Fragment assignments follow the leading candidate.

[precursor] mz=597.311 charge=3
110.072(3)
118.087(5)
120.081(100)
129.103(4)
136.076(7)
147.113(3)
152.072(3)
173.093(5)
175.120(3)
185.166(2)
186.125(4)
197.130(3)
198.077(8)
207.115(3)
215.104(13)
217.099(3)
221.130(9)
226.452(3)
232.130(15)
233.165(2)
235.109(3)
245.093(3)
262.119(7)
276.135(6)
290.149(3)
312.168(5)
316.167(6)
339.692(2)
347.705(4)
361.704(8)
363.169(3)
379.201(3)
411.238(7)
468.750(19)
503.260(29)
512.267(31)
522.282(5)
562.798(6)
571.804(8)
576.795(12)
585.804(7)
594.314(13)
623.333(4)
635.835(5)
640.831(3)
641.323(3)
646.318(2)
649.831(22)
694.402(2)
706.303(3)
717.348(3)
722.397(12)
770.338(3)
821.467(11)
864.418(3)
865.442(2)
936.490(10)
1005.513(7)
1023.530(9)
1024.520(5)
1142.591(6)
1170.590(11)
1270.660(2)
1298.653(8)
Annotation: y1 (118.087) | y2 (232.130) | y3 (379.201) | b4 (522.282) | b5 (623.333) | b5²⁺ (312.168) | b6 (722.397) | b6²⁺ (361.704) | b7 (821.467) | b7²⁺ (411.238) | b8 (936.490) | b8²⁺ (468.750) | b9 (1023.530) | b9²⁺ (512.267) | b10 (1170.590) | b10²⁺ (585.804) | b11 (1298.653) | b11²⁺ (649.831) | y2-NH3 (215.104) | b9-H2O (1005.513) | b9-H2O²⁺ (503.260) | b10-H2O²⁺ (576.795) | b11-H2O²⁺ (640.831) | b11-NH3²⁺ (641.323) | a6 (694.402) | a11 (1270.660) | SF-CO internal (207.115) | SF-H2O internal (217.099) | SF internal (235.109) | FN internal (262.119) | FQ internal (276.135) | SFQ internal (363.169) | immonium H (110.072) | immonium F (120.081)
Best hit: DRLHTVVDSFQIFNV
Confidence: 99%
Could also be: none found
Calculated monoisotopic mass: 1788.9159 Da; Explained intensity: 75%; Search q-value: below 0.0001; Residues the ladder does not order: D1-H4

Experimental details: Enzyme used for proteolysis: trypsin. Fragmentation | HCD.